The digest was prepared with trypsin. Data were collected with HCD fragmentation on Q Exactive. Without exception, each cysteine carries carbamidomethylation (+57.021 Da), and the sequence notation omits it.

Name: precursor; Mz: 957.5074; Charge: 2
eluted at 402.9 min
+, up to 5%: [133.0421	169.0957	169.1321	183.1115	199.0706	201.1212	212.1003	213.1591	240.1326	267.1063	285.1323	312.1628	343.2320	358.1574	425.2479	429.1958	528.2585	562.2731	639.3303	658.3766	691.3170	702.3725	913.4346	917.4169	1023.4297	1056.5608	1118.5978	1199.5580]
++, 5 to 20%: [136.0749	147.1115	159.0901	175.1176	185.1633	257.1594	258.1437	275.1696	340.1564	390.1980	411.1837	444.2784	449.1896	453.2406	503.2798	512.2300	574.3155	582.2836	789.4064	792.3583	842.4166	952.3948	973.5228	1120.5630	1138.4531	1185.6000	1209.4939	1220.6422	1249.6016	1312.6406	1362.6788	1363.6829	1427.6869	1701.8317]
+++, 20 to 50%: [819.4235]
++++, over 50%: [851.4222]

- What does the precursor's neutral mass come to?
  A neutral mass of 1913.000 Da follows from (m/z − 1.00728) × 2.

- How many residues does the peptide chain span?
  The peptide has 19 residues.

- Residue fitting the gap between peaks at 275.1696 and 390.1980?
  It works out to 115.0284, which fits aspartate (D) (residue mass 115.0269).

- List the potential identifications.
  LVPGGGAIEM(+15.99)ALSQALDQK
Match confidence: confident

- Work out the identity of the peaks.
  147.11 y1, 275.17 y2, 390.20 y3, 503.28 y4, 574.32 y5, 702.37 y6, 789.41 y7, 973.52 y9, 1120.56 y10, 1249.60 y11, 1362.68 y12, 1701.83 y17, 851.42 y17 2+, 213.16 b2, 257.16 y2-H2O, 258.14 y2-NH3, 1056.56 y10-CH4SO, 1185.60 y11-CH4SO, 819.42 y17-CH4SO 2+, 842.42 y17-H2O 2+, 185.16 a2, 183.11 internal-LS-H2O, 201.12 internal-LS, 212.10 internal-PGG, 340.16 internal-PGGGA, 453.24 internal-PGGGAI, 1363.68 y12 isotope

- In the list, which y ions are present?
  y1, y2, y3, y4, y5, y6, y7, y9, y10, y11, y12 and y17.

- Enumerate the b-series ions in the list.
  b2.

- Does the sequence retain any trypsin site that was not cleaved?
  None.

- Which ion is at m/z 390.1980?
  The peak at m/z 390.1980 is y3: the last 3 residues (DQK), charge 1+.